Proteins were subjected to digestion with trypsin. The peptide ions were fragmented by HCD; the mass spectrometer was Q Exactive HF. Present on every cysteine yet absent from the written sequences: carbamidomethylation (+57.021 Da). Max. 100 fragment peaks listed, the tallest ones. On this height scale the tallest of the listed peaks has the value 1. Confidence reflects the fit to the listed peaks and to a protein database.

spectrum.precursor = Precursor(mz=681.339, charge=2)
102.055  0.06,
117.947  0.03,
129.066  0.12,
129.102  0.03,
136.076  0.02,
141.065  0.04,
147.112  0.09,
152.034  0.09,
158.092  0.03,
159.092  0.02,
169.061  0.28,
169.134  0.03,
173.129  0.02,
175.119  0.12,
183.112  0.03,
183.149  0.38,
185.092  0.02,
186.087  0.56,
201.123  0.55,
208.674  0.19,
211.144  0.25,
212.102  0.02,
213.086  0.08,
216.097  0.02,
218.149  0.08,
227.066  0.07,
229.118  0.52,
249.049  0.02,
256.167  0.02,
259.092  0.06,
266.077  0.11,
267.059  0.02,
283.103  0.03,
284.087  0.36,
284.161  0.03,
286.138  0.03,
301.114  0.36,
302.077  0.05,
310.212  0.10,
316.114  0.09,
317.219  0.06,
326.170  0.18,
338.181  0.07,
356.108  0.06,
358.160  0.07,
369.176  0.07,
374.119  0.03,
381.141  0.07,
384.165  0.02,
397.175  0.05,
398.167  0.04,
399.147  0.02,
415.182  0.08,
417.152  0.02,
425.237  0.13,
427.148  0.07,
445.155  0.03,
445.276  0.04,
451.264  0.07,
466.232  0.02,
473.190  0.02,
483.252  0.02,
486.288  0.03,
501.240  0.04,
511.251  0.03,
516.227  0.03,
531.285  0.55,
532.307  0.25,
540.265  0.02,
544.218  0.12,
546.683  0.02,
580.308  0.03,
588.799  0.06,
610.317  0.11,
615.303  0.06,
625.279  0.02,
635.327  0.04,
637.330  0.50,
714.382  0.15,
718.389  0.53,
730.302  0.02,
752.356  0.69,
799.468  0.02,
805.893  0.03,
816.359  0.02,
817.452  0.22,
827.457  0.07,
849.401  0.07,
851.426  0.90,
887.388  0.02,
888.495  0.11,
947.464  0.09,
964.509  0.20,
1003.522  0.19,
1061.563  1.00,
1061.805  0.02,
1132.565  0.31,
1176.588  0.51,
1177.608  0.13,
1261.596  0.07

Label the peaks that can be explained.
102.055,imm(E)
136.076,imm(Y)
158.092,a2+
169.061,b2-NH3+
175.119,y1+
183.149,int. PI-CO
185.092,int. DP-CO
186.087,b2+
211.144,int. PI
213.086,int. DP
283.103,b3-H2O+
284.087,b3-NH3+
301.114,b3+
310.212,int. PIV
326.170,int. DPI
338.181,y2+
381.141,b4-NH3+
398.167,b4+
415.182,int. DGEL
425.237,int. DPIV
451.264,y3+
511.251,b5+
531.285,y9++
580.308,y4+
588.799,y10++
610.317,b6+
637.330,y5+
752.356,y6+
851.426,y7+
964.509,y8+
1061.563,y9+
1176.588,y10+

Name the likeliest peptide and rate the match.
1. GQDPIVDGELYR, probability 0.99

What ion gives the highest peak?
You are looking at y9+ at m/z 1061.563, which corresponds to the last 9 residues (PIVDGELYR), charge 1+.

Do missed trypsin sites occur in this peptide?
The peptide contains none.